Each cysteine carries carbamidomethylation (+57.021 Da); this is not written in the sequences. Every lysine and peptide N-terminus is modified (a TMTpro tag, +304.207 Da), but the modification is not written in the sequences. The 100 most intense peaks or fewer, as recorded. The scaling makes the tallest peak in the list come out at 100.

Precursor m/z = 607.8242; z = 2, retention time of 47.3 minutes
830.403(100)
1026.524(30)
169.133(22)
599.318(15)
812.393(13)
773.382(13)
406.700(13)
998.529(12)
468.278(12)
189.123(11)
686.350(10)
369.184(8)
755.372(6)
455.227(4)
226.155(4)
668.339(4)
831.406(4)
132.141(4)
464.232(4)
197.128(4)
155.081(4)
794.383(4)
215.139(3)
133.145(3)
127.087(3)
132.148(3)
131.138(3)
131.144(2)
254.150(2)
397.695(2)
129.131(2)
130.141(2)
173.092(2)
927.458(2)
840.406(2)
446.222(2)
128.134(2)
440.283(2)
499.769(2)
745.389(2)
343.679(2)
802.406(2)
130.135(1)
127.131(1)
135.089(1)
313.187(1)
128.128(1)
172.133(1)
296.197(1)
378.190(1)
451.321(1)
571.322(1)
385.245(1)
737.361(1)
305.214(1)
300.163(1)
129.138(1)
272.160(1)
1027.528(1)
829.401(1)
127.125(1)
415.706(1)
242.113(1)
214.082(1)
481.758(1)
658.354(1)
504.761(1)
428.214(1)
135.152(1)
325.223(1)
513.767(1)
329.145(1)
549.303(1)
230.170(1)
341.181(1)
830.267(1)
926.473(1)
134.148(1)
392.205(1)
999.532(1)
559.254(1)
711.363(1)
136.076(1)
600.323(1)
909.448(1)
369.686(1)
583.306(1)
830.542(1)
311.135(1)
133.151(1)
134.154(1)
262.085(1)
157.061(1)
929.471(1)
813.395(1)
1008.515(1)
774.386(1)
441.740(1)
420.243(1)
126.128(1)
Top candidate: YMSSGPVVA
ID confidence: secure, 99%
Mods: only the fixed ones; Error: +0.1 ppm; Backbone bonds with an ion: 7 of 8; Residues the ladder does not order: V8-A9
Peak assignments: 126.128 = reporter, 127.087 = int. GP-28, 127.125 = reporter, 127.131 = reporter, 128.128 = reporter, 128.134 = reporter, 129.131 = reporter, 129.138 = reporter, 130.135 = reporter, 130.141 = reporter, 131.138 = reporter, 131.144 = reporter, 132.141 = reporter, 132.148 = reporter, 133.145 = reporter, 133.151 = reporter, 134.148 = reporter, 134.154 = reporter, 135.152 = reporter, 136.076 = immonium Y, 155.081 = int. GP, 169.133 = int. PV-28, 189.123 = y2, 197.128 = int. PV, 242.113 = int. SGP, 254.150 = int. GPV, 296.197 = int. PVV, 305.214 = tag ion, 329.145 = int. SSGP, 341.181 = int. SGPV, 385.245 = y4, 440.283 = a1, 468.278 = b1, 571.322 = a2, 599.318 = b2, 600.323 = b2 isotope, 658.354 = a3, 668.339 = b3-18, 686.350 = b3, 745.389 = a4, 755.372 = b4-18, 773.382 = b4, 774.386 = b4 isotope, 802.406 = a5, 812.393 = b5-18, 813.395 = b5-18 isotope, 830.403 = b5, 831.406 = b5 isotope, 909.448 = b6-18, 927.458 = b6, 998.529 = a7, 999.532 = a7 isotope, 1008.515 = b7-18, 1026.524 = b7, 1027.528 = b7 isotope

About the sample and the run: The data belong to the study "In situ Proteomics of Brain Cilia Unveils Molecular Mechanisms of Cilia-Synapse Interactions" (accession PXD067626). Organism of origin: Mus musculus. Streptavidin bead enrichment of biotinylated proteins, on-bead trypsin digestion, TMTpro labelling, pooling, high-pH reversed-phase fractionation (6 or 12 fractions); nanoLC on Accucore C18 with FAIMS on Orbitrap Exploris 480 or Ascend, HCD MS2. Conditions of this sample: extract: streptavidin-enriched biotinylated proteins; fraction: fraction 5. Cleaved with trypsin. The spectra were recorded with HCD fragmentation.